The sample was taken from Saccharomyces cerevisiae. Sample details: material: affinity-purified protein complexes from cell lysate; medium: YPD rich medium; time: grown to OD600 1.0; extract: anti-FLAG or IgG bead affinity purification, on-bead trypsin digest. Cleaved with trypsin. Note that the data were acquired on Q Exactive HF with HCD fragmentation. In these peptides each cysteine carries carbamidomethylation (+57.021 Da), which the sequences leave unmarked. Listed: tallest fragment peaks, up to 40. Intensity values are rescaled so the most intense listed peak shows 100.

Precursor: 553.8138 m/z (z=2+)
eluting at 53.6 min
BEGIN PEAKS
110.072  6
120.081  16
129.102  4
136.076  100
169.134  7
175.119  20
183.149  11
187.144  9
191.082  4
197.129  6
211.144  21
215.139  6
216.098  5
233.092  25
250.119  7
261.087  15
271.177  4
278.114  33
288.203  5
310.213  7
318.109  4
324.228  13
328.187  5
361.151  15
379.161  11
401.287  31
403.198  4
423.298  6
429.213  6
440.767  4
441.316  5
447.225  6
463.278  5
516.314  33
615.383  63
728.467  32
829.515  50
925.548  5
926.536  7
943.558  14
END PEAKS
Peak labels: y1 +R at 175.119 | y2 +L at 288.203 | y3 +L at 401.287 | y4 +D at 516.314 | y5 +V at 615.383 | y6 +L at 728.467 | y7 +T at 829.515 | y8 +N at 943.558 | b2 +YN at 278.114 | b3 +T at 379.161 | y2-NH3 at 271.177 | y8-H2O at 925.548 | y8-NH3 at 926.536 | y8-H2O++ at 463.278 | b2-NH3 at 261.087 | b3-H2O at 361.151 | a2 at 250.119 | internal-TL-CO at 187.144 | internal-TL-H2O at 197.129 | internal-TL at 215.139 | internal-NT at 216.098 | internal-LVD at 328.187 | immonium Y at 136.076
Likeliest peptide: YNTLVDLLR (confidence 0.99)
Intensity explained: 76%; Cleavages seen: 8 of 8; Organism: Saccharomyces cerevisiae; Neutral mass: 1105.613 Da; Peptide ends: one end was not made by the enzyme; Order not shown by the fragments: none